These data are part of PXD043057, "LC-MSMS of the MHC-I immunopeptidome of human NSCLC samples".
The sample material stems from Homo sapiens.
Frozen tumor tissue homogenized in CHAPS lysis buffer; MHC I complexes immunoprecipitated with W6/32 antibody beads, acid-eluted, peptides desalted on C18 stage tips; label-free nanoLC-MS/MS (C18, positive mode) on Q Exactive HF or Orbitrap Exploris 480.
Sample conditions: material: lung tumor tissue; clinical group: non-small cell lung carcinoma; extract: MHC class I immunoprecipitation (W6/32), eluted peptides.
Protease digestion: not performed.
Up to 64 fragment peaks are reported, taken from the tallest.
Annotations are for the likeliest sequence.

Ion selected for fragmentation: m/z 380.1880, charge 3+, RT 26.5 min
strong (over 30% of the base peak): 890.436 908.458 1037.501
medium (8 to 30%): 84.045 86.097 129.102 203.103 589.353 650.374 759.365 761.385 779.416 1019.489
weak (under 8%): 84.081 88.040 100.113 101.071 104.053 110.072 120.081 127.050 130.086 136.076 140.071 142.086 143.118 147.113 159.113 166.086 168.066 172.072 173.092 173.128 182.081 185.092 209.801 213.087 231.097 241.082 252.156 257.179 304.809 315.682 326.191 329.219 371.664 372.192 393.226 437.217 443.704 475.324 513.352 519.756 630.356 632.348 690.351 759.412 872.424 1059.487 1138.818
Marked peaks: y1 at 166.086 | y3 at 393.226 | y5 at 650.374 | y6 at 779.416 | y7 at 908.458 | y8 at 1037.501 | b2 at 231.097 | y8-H2O at 1019.489 | b2-H2O at 213.087 | a2 at 203.103 | E-H2O immonium at 84.045 | F immonium at 120.081
Proposed peptide: TEEETRRAF, 99%
Modifications: none
Formula: C47H75N15O18
Monoisotopic mass: 1137.5415 Da
Precursor mass error: +0.6 ppm
Share of listed intensity explained: 58%
Bond coverage: 6 of 8
Organism: Homo sapiens
Neutral mass: 1137.542 Da